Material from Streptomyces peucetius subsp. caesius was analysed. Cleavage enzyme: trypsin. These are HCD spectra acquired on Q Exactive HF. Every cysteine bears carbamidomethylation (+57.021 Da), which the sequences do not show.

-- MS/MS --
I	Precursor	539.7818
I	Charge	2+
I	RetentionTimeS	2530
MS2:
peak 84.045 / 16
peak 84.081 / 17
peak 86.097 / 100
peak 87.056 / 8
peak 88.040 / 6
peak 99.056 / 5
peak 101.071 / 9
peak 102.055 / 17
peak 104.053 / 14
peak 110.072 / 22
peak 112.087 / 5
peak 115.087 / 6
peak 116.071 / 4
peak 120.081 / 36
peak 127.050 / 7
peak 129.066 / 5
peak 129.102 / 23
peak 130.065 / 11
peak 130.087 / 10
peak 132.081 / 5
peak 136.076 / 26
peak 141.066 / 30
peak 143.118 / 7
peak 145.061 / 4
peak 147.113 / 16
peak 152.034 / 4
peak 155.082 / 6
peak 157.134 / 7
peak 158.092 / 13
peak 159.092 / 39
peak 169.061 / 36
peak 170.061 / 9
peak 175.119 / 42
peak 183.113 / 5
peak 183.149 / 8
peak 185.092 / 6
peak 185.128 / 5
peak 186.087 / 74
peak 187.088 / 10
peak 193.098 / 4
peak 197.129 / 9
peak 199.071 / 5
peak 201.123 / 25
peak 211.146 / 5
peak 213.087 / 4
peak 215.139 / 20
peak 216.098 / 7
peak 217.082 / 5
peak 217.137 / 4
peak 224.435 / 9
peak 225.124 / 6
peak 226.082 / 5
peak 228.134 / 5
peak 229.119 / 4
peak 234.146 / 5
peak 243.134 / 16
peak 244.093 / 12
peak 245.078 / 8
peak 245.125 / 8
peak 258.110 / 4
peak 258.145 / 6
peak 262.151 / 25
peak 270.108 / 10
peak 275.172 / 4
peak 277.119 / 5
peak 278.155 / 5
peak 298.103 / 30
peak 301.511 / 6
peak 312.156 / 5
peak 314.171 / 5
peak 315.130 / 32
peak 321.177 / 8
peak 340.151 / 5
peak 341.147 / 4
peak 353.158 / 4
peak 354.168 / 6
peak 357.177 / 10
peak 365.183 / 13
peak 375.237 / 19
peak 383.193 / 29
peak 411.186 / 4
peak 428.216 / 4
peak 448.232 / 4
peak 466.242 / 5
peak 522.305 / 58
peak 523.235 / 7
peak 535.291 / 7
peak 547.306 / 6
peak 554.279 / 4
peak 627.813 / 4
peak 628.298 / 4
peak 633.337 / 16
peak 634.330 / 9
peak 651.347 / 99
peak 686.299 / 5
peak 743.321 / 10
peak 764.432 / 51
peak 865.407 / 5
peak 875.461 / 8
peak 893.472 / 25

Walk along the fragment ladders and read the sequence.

For the precursor at m/z 539.7818 in charge state 2+, the neutral mass is 1077.549 Da.

The y series goes from the C-terminus, and its starting value is water plus a proton (19.018):
y1 175.119: +156.101 = R
y2 262.151: +87.032 = S
y3 375.237: +113.086 = L/I
y4 522.305: +147.068 = F
y5 651.347: +129.042 = E
y6 764.432: +113.085 = L/I
y7 893.472: +129.040 = E
Gap from the last y ion to MH+: 185.08 = possibly A + N, or G + Q (order not shown)

b ladder from the N-terminus, baseline proton = 1.007:
b2 186.087: +185.080 = possibly A + N, or G + Q (order not shown)
b3 315.130: +129.043 = E
b4 428.216: +113.086 = L/I

These singly charged ions give only part of the sequence: (185.080 Da)ELEFLSR. Any L could be I.

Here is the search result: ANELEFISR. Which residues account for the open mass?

AN weighs 185.080, for the gap of 185.080.
The whole peptide comes to 1077.545 Da, against 1077.549 measured.

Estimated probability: 99%
Labelled peaks: immonium E-H2O (84.045) | immonium L/I (86.097) | immonium N (87.056) | immonium E (102.055) | immonium R-NH3 (112.087) | immonium F (120.081) | a2 (158.092) | b2-NH3 (169.061) | y1 (175.119) | int(IS-H2O) (183.113) | b2 (186.087) | b2 M+1 (187.088) | int(IS) (201.123) | int(EL-CO) (215.139) | int(NE-CO) (216.098) | int(EL-H2O) (225.124) | int(NE-H2O) (226.082) | int(EL) (243.134) | int(NE) (244.093) | y2-NH3 (245.125) | y2 (262.151) | int(EF) (277.119) | b3-NH3 (298.103) | b3 (315.130) | int(NEL) (357.177) | y3 (375.237) | b4-NH3 (411.186) | b4 (428.216) | y4 (522.305) | y5-H2O (633.337) | y5 (651.347) | y6 (764.432) | y7-H2O (875.461) | y7 (893.472)
Probable co-eluting peptide: GDVQEVMLGYSDSSK, 3+, precursor 538.92. Ions: y1 (147.113) | y2 (234.146) | y3 (321.177) | y5 (523.235) | b6 (628.298) | y6 (686.299) | y7 (743.321)